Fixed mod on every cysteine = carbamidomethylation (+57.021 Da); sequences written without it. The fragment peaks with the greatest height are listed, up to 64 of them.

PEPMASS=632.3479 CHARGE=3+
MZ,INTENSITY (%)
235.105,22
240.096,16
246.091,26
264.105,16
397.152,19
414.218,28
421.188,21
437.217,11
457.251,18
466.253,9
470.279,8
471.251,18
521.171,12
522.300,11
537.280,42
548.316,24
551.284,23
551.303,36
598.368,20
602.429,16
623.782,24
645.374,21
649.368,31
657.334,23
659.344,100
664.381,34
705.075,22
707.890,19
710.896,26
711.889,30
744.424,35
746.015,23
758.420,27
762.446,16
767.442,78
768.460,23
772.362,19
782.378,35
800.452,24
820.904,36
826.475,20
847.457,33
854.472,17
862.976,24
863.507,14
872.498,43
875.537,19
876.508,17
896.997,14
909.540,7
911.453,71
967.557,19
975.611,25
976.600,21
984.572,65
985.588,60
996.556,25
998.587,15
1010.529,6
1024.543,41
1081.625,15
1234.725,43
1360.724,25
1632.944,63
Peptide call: DFVLGEHLLLVGNQGVGK
Confidence: high, 90%
Also possible: n/a
Monoisotopic mass: 1894.0312 Da
Bonds covered: 8 of 17
Organism: Mus musculus
Measured neutral mass: 1894.022 Da
Order not shown by the fragments: D1-F2, G5-E6, H7-L8, G12-K18
Peak assignments:
- a2, 235.105
- b4-H2O, 457.251
- y5-NH3, 471.251
- y7, 659.344
- y14++, 710.896
- y8, 758.420
- y15++, 767.442
- y9-NH3, 854.472
- b8, 911.453
- y10-NH3, 967.557
- y10, 984.572
- b9, 1024.543
- y12, 1234.725
- y16, 1632.944

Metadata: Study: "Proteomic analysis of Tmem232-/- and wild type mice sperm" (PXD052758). Biological source: Mus musculus. Experimental condition: material: sperm from caudal epididymis; time: 8 weeks old; multiplexed genotypes: Tmem232 knockout and wild type. Digestion was done with trypsin. MS instrument: timsTOF Pro. Multiply charged fragments may be listed at their singly charged m/z, since the data were charge-deconvoluted.